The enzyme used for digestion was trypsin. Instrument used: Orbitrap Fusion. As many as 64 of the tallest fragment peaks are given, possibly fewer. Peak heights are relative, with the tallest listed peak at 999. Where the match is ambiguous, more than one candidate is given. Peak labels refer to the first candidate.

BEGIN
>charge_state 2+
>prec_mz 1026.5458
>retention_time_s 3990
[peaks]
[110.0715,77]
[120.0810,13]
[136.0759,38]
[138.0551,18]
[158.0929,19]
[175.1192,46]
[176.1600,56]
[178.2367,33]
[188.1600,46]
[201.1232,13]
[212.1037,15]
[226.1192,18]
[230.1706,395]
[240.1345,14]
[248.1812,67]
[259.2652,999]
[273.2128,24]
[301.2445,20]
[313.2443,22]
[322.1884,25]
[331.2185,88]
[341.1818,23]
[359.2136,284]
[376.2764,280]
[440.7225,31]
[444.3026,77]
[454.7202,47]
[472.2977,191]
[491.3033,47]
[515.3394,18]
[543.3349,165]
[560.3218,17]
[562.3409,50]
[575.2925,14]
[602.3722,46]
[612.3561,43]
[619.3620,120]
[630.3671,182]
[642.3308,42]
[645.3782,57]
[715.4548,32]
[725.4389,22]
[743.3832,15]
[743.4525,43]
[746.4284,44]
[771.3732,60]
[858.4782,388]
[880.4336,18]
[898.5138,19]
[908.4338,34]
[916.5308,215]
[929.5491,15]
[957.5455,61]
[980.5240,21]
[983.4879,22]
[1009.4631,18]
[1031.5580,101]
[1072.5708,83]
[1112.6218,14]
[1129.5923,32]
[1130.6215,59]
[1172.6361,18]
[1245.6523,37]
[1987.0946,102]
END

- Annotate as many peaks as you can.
  376.2764	y1 +K(+229.16)
491.3033	y2 +D
562.3409	y3 +A
980.5240	y7
359.2136	b1 +(+229.16)-E
472.2977	b2 +I
543.3349	b3 +A
630.3671	b4 +S
743.4525	b5 +I
858.4782	b6 +D
957.5455	b7 +V
1072.5708	b8 +D
1129.5923	b9 +G
645.3782	y4-CH4SO
746.4284	y5-CH4SO
916.5308	y7-CH4SO
1031.5580	y8-CH4SO
1130.6215	y9-CH4SO
1245.6523	y10-CH4SO
612.3561	b4-H2O
725.4389	b5-H2O
331.2185	a1
444.3026	a2
515.3394	a3
602.3722	a4
715.4548	a5
929.5491	a7
230.1706	intact tag

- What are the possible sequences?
  (+229.16)-EIASIDVDGLTM(+15.99)ADK(+229.16) (confident, 99%)